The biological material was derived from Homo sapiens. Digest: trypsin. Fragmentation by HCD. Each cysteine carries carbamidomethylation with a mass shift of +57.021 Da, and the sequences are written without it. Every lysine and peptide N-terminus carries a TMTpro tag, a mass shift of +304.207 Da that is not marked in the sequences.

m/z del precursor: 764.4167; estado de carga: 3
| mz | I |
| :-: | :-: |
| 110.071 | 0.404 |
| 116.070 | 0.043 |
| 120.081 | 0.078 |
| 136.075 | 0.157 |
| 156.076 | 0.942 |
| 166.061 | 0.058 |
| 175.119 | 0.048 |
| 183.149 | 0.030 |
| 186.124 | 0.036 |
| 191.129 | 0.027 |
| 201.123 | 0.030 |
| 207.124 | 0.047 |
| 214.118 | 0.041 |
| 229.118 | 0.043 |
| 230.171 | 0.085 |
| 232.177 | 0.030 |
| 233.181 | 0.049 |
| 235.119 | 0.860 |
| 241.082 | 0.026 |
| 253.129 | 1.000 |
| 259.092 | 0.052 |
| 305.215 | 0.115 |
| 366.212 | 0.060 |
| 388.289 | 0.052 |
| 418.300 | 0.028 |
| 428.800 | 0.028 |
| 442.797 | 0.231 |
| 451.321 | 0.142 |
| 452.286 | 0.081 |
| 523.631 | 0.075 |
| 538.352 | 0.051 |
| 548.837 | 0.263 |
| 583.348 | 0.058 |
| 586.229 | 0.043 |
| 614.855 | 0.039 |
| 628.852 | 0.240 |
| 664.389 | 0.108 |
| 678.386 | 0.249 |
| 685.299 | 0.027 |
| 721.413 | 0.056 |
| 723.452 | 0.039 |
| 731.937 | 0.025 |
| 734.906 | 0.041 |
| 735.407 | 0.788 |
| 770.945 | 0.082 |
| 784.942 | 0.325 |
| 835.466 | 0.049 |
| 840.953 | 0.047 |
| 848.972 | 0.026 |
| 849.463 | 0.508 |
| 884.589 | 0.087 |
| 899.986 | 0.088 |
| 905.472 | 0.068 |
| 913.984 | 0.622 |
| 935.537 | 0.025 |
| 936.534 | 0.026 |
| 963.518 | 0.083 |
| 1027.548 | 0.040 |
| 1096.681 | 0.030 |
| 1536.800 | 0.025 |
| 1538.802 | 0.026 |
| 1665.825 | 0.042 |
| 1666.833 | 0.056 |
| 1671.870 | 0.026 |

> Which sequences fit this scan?
FKPDCVNVEEVLPH, almost certain

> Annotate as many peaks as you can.
110.071 is imm(H), 120.081 is imm(F), 156.076 is y1, 186.124 is internal VN-CO, 201.123 is internal VE-CO, 214.118 is internal VN, 229.118 is internal VE, 235.119 is y2-H2O, 241.082 is internal EE-H2O, 253.129 is y2, 259.092 is internal EE, 305.215 is whole tag, 366.212 is y3, 442.797 is b2++, 452.286 is b1, 548.837 is b4++, 586.229 is internal PDCVN, 628.852 is b5++, 678.386 is b6++, 685.299 is internal PDCVNV, 735.407 is b7++, 784.942 is b8++, 840.953 is b9-NH3++, 849.463 is b9++, 884.589 is b2, 905.472 is b10-NH3++, 913.984 is b10++, 963.518 is b11++

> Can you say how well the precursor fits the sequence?
Referenced to the computed m/z of 764.4165, the error is +0.3 ppm.